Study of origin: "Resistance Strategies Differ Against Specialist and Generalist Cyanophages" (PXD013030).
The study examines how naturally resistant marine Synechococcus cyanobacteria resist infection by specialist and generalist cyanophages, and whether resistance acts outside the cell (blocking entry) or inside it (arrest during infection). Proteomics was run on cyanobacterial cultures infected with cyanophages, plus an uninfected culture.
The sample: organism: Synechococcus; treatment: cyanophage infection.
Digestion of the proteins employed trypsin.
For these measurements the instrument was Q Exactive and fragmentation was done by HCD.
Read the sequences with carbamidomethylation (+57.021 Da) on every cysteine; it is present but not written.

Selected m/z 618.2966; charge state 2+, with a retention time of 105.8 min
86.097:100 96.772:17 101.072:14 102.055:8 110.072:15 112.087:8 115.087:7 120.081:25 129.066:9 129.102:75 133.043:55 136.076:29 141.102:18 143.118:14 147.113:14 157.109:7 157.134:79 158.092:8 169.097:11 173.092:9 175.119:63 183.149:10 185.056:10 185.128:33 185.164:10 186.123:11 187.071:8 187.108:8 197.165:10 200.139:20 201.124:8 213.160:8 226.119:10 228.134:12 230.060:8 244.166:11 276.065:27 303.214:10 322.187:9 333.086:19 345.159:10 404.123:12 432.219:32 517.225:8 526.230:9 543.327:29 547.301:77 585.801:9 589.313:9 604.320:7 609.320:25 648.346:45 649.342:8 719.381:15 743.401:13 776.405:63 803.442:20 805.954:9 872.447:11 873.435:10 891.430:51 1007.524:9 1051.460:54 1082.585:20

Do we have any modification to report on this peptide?
No, there is none to report.

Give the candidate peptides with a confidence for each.
AICDGATPQFR (99%)

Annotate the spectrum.
175.12 is y1; 322.19 is y2; 547.30 is y4; 648.35 is y5; 719.38 is y6; 776.41 is y7; 891.43 is y8; 1051.46 is y9; 526.23 is y9 2+; 185.13 is b2; 345.16 is b3; 157.11 is y1-H2O; 158.09 is y1-NH3; 517.23 is y9-H2O 2+; 157.13 is a2; 129.07 is internal-GA; 173.09 is internal-AT; 226.12 is internal-PQ; 276.07 is internal-CD; 333.09 is internal-CDG; 404.12 is internal-CDGA; 86.10 is L/I immonium; 101.07 is Q immonium; 112.09 is R-NH3 immonium; 120.08 is F immonium; 133.04 is C(cam) immonium

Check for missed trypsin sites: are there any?
No missed sites.

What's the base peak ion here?
The peak at m/z 86.097 is assigned to L/I immonium, which represents the immonium ion of leucine or isoleucine.

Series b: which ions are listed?
b2 and b3.